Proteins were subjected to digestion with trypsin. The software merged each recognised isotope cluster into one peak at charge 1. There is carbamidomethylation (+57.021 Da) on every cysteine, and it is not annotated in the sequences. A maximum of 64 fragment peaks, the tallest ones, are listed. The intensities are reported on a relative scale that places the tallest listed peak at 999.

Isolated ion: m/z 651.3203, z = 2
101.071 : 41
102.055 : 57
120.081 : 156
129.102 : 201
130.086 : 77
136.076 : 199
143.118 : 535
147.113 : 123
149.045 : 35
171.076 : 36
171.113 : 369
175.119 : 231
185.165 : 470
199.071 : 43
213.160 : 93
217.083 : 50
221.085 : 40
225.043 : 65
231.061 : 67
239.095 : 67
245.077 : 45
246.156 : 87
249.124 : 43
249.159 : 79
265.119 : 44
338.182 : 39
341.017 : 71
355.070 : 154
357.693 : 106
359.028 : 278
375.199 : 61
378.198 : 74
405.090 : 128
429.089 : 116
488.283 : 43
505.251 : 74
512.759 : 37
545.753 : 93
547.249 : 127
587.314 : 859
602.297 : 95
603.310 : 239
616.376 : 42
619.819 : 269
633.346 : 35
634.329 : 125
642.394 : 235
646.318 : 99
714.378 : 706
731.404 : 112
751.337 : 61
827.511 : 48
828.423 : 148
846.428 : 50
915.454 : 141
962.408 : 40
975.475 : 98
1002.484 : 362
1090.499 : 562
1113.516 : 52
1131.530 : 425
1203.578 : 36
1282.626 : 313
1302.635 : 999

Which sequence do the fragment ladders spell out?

Charge 2+ and m/z 651.3203 put the neutral mass of the precursor at 1300.626 Da.

The y ladder begins at 19.018 (water plus a proton) and is read from the C-terminus:
y1 175.119: +156.101 = R
y2 246.156: +71.037 = A
y3 375.199: +129.043 = E
y4 488.283: +113.084 = L/I
y6 714.378: +226.095 = tentatively E + P, order unknown
y7 828.423: +114.045 = N
y8 915.454: +87.031 = S
y9 1002.484: +87.030 = S
y10 1131.530: +129.046 = E
Gap between the last y ion and the whole peptide (MH+): 170.10 = tentatively A + V, or G + L/I, order unknown

Putting the steps together: [170.10 Da]ESSN[226.095 Da]LEAR. This is not a full sequence. L = Leu or Ile.

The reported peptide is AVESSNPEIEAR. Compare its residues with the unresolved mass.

AV weighs 170.106, for the gap of 170.10.
PE weighs 226.095, for the gap of 226.095.
The whole peptide comes to 1300.626 Da, against 1300.626 measured.

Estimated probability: 99%
Peaks accounted for:
| m/z | ion |
|---|---|
| 714.378 | y6 |
| 143.118 | a2 |
| 1131.530 | y10 |
| 171.113 | b2 |
| 1002.484 | y9 |
| 175.119 | y1 |
| 828.423 | y7 |
| 915.454 | y8 |
| 357.693 | y6^2 |
| 246.156 | y2 |
| 375.199 | y3 |
| 102.055 | imm E |
| 1113.516 | y10-H2O |
| 488.283 | y4 |